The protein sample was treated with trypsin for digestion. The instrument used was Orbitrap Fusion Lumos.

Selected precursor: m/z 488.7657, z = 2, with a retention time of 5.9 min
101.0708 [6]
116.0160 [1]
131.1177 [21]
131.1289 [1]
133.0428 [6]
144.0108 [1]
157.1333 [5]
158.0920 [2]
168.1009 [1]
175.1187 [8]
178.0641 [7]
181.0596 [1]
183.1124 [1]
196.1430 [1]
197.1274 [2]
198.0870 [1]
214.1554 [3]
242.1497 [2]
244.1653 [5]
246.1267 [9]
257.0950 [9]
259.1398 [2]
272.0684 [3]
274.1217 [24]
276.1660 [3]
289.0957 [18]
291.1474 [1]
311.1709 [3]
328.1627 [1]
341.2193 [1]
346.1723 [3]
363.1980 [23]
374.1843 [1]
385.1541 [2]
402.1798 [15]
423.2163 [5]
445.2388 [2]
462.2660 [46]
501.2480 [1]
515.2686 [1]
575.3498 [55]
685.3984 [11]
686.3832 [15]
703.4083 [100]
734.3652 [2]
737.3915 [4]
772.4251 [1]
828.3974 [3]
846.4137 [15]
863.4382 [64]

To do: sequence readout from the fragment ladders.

Neutral precursor mass: 975.517 Da, from m/z 488.7657 at charge 2+.

y ions: C-terminus first, starting mass water plus a proton (19.018):
y1 175.1187: +156.1009 = R
y2 276.1660: +101.0473 = T
y3 363.1980: +87.0320 = S
y4 462.2660: +99.0680 = V
y5 575.3498: +113.0838 = L/I
y6 703.4083: +128.0585 = Q
y7 863.4382: +160.0299 = C(+57.02)
From the final y ion to the whole peptide (MH+): 113.09 = L/I

Starting from a proton (1.007), the b series reads from the N-terminus:
b2 274.1217: +273.1144 = possibly C(+57.02) + L/I, or S + W
b3 402.1798: +128.0581 = Q
b4 515.2686: +113.0888 = L/I

IC(cam)QIVSTR, calculated mass 975.517 Da, is the peptide that was matched. These steps cannot tell L from I.

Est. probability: 99%
Ions assigned:
- y1 +R, 175.12
- y2 +T, 276.17
- y3 +S, 363.20
- y4 +V, 462.27
- y5 +I, 575.35
- y6 +Q, 703.41
- y7 +C(cam), 863.44
- b2 +IC(cam), 274.12
- b3 +Q, 402.18
- b4 +I, 515.27
- y1-17, 158.09
- y2-17, 259.14
- y3-17, 346.17
- y4-17, 445.24
- y6-18, 685.40
- y6-17, 686.38
- y7-17, 846.41
- y7-18^2+, 423.22
- b3-17, 385.15
- a2, 246.13
- a3, 374.18
- internal QI-28, 214.16
- internal QI, 242.15
- internal C(cam)Q, 289.10
- internal QIV, 341.22
- internal C(cam)QIV, 501.25
- imm(Q), 101.07
- imm(C(cam)), 133.04